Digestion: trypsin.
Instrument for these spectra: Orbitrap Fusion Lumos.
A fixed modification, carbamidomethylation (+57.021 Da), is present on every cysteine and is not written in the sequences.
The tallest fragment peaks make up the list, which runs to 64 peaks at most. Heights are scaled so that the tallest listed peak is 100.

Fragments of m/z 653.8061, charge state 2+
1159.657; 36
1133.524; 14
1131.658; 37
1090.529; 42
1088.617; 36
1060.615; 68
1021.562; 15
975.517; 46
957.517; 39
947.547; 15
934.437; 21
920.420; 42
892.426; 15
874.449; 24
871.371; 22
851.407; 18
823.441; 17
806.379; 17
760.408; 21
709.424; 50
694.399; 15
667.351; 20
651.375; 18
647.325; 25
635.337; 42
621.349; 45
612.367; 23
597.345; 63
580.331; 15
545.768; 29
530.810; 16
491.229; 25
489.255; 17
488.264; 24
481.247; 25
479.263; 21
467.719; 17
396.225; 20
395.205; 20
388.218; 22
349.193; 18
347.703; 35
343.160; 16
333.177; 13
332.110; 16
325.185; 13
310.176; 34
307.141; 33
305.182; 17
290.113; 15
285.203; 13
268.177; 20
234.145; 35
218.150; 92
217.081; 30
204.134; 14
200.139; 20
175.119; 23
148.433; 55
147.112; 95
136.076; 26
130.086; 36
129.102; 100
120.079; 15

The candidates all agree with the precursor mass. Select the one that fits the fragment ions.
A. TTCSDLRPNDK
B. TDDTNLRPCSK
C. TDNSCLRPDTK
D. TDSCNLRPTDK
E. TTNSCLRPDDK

B fits best.

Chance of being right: 0.99
Assignments: y1-H2O at 129.102, y1 at 147.112, y8 at 975.517, y9 at 1090.529, y1-NH3 at 130.086, y2 at 234.145, b2 at 217.081, y9^2 at 545.768, y5 at 647.325, y4 at 491.229, y8^2 at 488.264, y7 at 874.449, y6 at 760.408, b3 at 332.110
Apparently also in the isolation window: KRPSQPPPSLAK (2+, m/z 653.39): y2 at 218.150, b2 at 285.203, b5 at 597.345, y6 at 612.367, b6 at 694.399, y7 at 709.424, y10 at 1021.562, b10 at 1088.617, b11 at 1159.657